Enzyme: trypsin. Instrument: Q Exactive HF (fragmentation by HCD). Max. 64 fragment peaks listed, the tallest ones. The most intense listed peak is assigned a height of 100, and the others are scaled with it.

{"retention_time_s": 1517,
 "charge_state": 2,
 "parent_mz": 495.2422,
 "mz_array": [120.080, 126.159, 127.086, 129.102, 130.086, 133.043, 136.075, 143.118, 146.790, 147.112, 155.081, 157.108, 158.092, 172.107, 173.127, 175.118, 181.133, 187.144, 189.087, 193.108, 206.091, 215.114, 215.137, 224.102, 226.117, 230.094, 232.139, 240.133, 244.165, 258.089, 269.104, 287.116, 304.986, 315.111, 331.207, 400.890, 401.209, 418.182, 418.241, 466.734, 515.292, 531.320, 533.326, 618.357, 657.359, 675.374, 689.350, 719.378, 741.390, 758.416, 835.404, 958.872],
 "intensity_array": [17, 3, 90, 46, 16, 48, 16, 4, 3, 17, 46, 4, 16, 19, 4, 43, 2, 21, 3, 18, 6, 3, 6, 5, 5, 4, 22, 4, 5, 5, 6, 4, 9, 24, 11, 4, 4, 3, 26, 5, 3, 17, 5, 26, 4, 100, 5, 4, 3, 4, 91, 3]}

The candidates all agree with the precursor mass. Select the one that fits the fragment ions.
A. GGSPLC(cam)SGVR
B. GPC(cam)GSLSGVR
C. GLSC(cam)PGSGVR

Answer: B

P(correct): 99%
Marked peaks:
mz,ion
127.086,a2
133.043,C(cam) immonium
155.081,b2
157.108,y1-H2O
158.092,y1-NH3
175.118,y1
230.094,int(PC(cam)-CO)
258.089,int(PC(cam))
287.116,a3
315.111,b3
331.207,y3
401.209,y4-NH3
418.241,y4
466.734,y9++
531.320,y5
618.357,y6
657.359,y7-H2O
675.374,y7
835.404,y8